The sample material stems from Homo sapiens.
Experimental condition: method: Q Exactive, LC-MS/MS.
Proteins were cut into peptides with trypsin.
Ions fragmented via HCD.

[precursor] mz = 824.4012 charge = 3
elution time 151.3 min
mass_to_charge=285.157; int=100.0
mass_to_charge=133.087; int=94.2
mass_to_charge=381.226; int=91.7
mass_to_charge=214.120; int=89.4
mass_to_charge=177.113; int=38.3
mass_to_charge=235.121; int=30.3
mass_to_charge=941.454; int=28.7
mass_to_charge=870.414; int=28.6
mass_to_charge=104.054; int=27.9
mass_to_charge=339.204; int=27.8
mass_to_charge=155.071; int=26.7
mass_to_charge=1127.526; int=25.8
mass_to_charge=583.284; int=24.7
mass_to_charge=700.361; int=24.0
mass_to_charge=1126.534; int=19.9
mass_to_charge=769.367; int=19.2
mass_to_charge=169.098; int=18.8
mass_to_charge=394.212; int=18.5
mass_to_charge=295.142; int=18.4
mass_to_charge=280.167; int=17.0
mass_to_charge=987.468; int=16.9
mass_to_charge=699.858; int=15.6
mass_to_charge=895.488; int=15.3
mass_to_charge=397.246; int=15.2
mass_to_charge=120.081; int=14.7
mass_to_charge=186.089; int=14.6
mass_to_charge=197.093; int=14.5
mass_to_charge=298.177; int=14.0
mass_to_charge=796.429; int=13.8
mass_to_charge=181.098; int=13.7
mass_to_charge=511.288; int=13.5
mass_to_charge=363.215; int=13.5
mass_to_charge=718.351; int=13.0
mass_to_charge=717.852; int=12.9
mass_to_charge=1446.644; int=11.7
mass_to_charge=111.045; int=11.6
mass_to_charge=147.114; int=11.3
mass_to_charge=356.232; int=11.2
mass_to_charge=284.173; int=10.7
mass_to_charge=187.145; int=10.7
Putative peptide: VNAVNPTVVMTSMGQ(+0.98)ATWSDPHK
Match probability: 0.85
Alternatives: VNAVN(+0.98)PTVVMTSMGQATWSDPHK - 0.15
PTMs: deamidation on Q15
Molecular formula: C106H167N29O35S2
Precursor error: +8.0 ppm
Intensity explained: 58%
Bonds covered: 12 of 22
From protein: L-xylulose reductase (DCXR, Q7Z4W1)
Location: 174-196
Organism: Homo sapiens
Neutral mass: 2470.182 Da
Explained peaks (first sequence): 147.114 is y1 | 284.173 is y2 | 381.226 is y3 | 583.284 is y5 | 769.367 is y6 | 870.414 is y7 | 941.454 is y8 | 1127.526 is y10 | 1446.644 is y13 | 987.468 is y18 2+ | 214.120 is b2 | 285.157 is b3 | 363.215 is y3-H2O | 197.093 is b2-NH3 | 186.089 is NA internal | 235.121 is PH internal | 280.167 is PTV-H2O internal | 298.177 is PTV internal | 397.246 is PTVV internal | 104.054 is Imm-M